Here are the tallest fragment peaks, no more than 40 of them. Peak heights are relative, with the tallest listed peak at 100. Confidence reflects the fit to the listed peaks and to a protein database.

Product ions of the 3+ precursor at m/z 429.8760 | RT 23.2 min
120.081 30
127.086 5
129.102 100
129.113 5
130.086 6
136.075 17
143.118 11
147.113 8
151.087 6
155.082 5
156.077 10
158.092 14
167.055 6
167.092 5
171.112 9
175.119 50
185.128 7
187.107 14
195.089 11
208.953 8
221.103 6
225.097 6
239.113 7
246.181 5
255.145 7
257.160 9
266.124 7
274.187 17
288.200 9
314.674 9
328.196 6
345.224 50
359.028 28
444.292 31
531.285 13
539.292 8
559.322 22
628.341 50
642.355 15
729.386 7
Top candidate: M(ox)THQSGADVAVR
P(correct): 0.90
Not ruled out: none
Precursor error: +1.9 ppm | Matched intensity: 32% | Neutral mass: 1286.606 Da | Residues the ladder does not order: M1-A7
Fragment matches:
120.081 30 ?
127.086 5 ?
129.102 100 ?
129.113 5 Imm-R
130.086 6 ?
136.075 17 ?
143.118 11 ?
147.113 8 ?
151.087 6 ?
155.082 5 ?
156.077 10 ?
158.092 14 y1-NH3
167.055 6 ?
167.092 5 ?
171.112 9 ?
175.119 50 y1
185.128 7 ?
187.107 14 ?
195.089 11 ?
208.953 8 ?
221.103 6 ?
225.097 6 ?
239.113 7 ?
246.181 5 ?
255.145 7 ?
257.160 9 y2-NH3
266.124 7 ?
274.187 17 y2
288.200 9 ?
314.674 9 ?
328.196 6 y3-NH3
345.224 50 y3
359.028 28 ?
444.292 31 y4
531.285 13 ?
539.292 8 ?
559.322 22 y5
628.341 50 ?
642.355 15 ?
729.386 7 ?

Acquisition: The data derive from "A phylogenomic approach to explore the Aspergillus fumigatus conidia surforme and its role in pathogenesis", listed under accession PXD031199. Recorded for this sample: material: conidial surface peptides (trypsin shaving); medium: potato dextrose agar. Enzymatic digestion was performed using trypsin. Run on Q Exactive HF.